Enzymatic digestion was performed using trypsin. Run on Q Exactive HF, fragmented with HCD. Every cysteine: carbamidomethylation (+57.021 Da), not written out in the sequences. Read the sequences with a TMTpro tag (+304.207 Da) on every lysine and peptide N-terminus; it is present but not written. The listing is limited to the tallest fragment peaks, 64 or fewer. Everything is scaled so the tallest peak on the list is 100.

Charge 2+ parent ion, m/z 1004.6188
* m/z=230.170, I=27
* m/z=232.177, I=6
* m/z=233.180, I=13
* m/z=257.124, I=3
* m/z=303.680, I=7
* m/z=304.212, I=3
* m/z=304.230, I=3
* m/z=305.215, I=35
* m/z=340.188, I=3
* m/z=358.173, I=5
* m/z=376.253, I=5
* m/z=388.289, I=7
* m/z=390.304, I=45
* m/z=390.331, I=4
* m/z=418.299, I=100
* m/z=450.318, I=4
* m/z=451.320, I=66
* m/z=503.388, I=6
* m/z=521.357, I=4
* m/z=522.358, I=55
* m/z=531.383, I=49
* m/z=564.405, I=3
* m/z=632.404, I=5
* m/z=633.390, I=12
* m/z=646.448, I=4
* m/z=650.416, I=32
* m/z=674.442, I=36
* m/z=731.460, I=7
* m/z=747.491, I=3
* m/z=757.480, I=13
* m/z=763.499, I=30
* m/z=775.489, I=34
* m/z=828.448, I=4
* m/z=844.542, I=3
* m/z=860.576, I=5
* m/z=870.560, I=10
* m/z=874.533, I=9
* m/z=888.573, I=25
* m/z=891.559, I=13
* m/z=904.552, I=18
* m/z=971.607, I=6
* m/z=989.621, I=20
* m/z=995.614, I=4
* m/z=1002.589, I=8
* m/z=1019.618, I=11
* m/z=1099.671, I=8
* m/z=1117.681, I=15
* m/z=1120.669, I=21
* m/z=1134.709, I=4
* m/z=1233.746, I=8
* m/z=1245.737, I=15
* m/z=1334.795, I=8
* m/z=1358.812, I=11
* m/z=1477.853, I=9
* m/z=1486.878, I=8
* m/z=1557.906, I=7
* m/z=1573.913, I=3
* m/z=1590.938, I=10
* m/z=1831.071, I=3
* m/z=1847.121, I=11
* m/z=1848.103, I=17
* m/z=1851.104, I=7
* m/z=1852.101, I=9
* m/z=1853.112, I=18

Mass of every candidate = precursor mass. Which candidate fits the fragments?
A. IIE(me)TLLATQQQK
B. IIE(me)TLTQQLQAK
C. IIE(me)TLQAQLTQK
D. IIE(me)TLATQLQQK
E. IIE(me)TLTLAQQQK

Answer: B
The matched b and y ions number 12 for A, 22 for B, 12 for C, 12 for D and 14 for E.

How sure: 90%
Peak labels: y1 at 451.32; y2 at 522.36; y3 at 650.42; y4 at 763.50; y5 at 891.56; y6 at 1019.62; y7 at 1120.67; y8 at 1233.75; y9 at 1334.80; y10 at 1477.85; y11 at 1590.94; b1 at 418.30; b2 at 531.38; b3 at 674.44; b4 at 775.49; b5 at 888.57; b6 at 989.62; b7 at 1117.68; b8 at 1245.74; b9 at 1358.81; b10 at 1486.88; b11 at 1557.91; y3-H2O at 632.40; y3-NH3 at 633.39; y5-NH3 at 874.53; y6-NH3 at 1002.59; y11-NH3 at 1573.91; b4-H2O at 757.48; b5-H2O at 870.56; b6-H2O at 971.61; b7-H2O at 1099.67; a1 at 390.30; a2 at 503.39; a3 at 646.45; a4 at 747.49; a5 at 860.58; parent-H2O++ at 995.61; int(QQ) at 257.12; int(TQQ) at 358.17; whole tag at 305.22